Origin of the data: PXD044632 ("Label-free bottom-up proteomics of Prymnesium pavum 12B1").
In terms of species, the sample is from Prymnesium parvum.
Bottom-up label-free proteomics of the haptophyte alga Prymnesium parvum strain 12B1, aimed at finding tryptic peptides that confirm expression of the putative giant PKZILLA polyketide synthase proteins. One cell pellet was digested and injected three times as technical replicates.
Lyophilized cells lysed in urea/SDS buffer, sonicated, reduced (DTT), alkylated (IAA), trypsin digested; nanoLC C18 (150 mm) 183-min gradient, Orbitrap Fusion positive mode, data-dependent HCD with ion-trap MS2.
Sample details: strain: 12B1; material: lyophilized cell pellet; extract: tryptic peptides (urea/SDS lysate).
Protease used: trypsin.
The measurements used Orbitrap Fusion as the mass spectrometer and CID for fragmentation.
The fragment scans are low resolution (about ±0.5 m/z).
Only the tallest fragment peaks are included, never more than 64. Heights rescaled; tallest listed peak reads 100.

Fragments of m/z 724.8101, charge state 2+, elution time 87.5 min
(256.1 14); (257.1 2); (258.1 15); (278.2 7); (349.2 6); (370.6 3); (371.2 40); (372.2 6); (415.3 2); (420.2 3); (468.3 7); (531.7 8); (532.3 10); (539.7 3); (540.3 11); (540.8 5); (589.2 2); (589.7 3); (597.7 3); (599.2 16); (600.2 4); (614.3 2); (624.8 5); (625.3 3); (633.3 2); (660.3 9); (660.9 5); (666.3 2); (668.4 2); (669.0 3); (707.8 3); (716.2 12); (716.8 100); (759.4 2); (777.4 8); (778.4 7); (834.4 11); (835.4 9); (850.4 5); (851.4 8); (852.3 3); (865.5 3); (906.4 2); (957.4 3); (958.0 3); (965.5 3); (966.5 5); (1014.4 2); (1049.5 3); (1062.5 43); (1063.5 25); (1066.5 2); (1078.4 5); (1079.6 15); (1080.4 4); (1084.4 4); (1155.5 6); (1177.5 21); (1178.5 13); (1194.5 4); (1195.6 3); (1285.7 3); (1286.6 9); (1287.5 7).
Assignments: 278.2 [y2]; 349.2 [y3]; 420.2 [y4]; 850.4 [y8]; 1078.4 [y10]; 539.7 [y10^2]; 256.1 [b3]; 371.2 [b4]; 468.3 [b5]; 599.2 [b6]; 372.2 [b4+i]; 600.2 [b6+i]
Putative peptide: [+42.0106]-AAADPMPADM[+15.9949]AAMK
Confidence: medium
Also possible: [+42.0106]-AAADPMPADMAAM[+15.9949]K (very low); [+42.0106]-AAADPM[+15.9949]PADMAAMK (very low)
Taxon: Prymnesium parvum